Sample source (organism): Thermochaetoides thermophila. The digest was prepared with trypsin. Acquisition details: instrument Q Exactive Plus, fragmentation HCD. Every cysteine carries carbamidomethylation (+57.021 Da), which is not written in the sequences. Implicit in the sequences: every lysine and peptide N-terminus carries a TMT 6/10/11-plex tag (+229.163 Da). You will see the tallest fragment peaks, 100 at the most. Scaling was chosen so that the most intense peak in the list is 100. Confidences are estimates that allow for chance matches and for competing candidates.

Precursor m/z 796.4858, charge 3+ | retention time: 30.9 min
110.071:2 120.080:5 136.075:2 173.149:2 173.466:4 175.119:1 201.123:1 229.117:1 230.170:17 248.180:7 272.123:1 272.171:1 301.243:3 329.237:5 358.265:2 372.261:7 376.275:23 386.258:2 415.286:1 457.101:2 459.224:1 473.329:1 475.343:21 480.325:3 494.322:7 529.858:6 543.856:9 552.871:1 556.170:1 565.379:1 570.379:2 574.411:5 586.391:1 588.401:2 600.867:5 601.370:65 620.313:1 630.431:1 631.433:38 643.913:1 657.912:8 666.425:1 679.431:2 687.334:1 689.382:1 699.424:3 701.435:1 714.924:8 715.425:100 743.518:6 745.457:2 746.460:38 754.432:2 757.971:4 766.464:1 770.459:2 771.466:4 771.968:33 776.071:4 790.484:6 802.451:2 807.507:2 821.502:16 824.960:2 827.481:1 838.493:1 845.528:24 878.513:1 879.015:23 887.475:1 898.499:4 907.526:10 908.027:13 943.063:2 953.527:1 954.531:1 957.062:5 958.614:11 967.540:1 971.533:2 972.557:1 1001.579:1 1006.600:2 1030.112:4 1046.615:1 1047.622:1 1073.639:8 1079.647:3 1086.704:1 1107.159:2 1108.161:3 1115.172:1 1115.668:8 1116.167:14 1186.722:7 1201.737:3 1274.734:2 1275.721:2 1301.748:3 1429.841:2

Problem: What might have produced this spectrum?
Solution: VGKPFVDIDIVDGVVK - 0.99

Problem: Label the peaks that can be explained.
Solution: 120.080: immonium F; 201.123: int DI-CO; 229.117: int DI; 230.170: cleaved tag; 272.123: int VDG; 301.243: a1; 329.237: b1; 358.265: a2; 372.261: b3++; 376.275: y1; 386.258: b2; 415.286: int GK; 459.224: int PFVD; 475.343: y2; 494.322: b5++; 543.856: b6++; 574.411: y3; 601.370: b7++; 631.433: y4; 657.912: b8++; 687.334: int PFVDID; 715.425: b9++; 743.518: b3; 746.460: y5; 771.968: b10++; 790.484: p-H2O+++; 821.502: b11++; 845.528: y6; 879.015: b12++; 907.526: b13++; 908.027: b13++ M+1; 957.062: b14++; 958.614: y7; 1006.600: b15++; 1030.112: y15++; 1073.639: y8; 1086.704: b6; 1186.722: y9; 1201.737: b7; 1301.748: y10; 1429.841: b9

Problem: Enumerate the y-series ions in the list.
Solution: y1, y2, y3, y4, y5, y6, y7, y8, y9, y10 and y15.

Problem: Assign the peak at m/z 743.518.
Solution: mz=743.518; ion=b3; description=the first 3 residues (VGK), charge 1+